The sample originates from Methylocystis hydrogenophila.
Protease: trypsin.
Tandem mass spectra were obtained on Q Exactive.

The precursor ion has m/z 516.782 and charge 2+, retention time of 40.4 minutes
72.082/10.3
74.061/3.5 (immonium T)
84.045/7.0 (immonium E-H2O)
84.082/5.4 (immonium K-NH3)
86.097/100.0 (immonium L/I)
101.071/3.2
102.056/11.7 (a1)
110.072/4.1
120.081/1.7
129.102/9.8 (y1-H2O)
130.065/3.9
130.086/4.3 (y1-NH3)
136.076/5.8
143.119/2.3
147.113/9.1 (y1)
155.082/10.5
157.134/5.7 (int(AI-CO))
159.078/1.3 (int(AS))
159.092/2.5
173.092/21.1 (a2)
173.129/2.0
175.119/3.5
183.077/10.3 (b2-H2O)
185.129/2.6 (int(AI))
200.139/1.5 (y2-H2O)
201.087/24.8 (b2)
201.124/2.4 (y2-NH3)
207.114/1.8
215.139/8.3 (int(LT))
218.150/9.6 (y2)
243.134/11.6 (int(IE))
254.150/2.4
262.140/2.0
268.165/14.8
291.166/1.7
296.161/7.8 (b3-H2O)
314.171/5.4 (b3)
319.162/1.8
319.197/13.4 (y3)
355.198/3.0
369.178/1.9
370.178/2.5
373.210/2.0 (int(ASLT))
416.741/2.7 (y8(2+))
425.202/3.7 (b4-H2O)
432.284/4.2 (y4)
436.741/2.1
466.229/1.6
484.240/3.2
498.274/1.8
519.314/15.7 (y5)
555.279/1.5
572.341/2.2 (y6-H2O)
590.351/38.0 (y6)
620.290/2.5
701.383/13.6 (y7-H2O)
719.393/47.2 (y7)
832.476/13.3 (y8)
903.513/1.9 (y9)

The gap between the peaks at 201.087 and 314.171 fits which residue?
The gap is 113.084, which matches leucine or isoleucine (L/I), residue mass 113.084.

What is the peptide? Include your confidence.
- EAIEASLTAK	99%

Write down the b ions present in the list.
b2 and b3.

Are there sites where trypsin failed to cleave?
There are none.